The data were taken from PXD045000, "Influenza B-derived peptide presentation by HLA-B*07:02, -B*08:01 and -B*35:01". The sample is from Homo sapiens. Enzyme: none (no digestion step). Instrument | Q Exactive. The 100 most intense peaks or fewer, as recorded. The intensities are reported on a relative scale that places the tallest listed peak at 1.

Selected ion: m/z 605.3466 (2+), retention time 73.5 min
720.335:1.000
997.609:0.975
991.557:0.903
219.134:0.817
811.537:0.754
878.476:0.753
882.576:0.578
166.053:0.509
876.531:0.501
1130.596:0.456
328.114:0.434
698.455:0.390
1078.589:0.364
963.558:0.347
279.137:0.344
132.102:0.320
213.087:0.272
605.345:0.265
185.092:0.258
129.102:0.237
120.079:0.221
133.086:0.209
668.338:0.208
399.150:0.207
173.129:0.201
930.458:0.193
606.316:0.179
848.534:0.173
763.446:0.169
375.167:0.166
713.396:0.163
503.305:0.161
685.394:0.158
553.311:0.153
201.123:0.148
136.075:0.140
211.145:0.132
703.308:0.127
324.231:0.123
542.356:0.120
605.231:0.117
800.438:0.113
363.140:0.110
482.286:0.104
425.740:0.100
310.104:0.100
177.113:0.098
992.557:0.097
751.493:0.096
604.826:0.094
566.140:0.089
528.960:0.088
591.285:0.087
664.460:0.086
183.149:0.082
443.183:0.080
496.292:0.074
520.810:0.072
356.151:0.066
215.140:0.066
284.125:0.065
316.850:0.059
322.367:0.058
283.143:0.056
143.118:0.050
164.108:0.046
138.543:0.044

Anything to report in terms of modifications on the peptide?
No modifications to list.

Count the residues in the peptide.
The peptide is 11 residues long.

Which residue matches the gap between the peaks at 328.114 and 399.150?
The interval measures 71.036 and matches alanine (A), residue mass 71.037.

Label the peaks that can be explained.
997.609 [y9+], 991.557 [b9+], 219.134 [y2+], 811.537 [y7+], 878.476 [b8+], 882.576 [y8+], 328.114 [b3+], 698.455 [y6+], 1078.589 [b10+], 963.558 [a9+], 132.102 [y1+], 213.087 [b2+], 605.345 [prec++], 185.092 [a2+], 668.338 [b6+], 399.150 [b4+], 553.311 [internal PDALR], 201.123 [y2-H2O+], 211.145 [internal PL], 542.356 [y5+], 310.104 [b3-H2O+], 992.557 [b9+ 13C], 183.149 [internal PL-CO], 284.125 [internal PDA]

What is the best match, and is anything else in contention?
DPDALRPLLSL (high)

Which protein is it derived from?
Lysine-specific demethylase 4B (KDM4B, O94953), residues 648 to 658.

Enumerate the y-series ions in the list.
y1, y2, y5, y6, y7, y8 and y9.

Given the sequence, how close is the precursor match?
Theoretical m/z 605.3455; mass error +1.8 ppm.

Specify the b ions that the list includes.
b2, b3, b4, b6, b8, b9 and b10.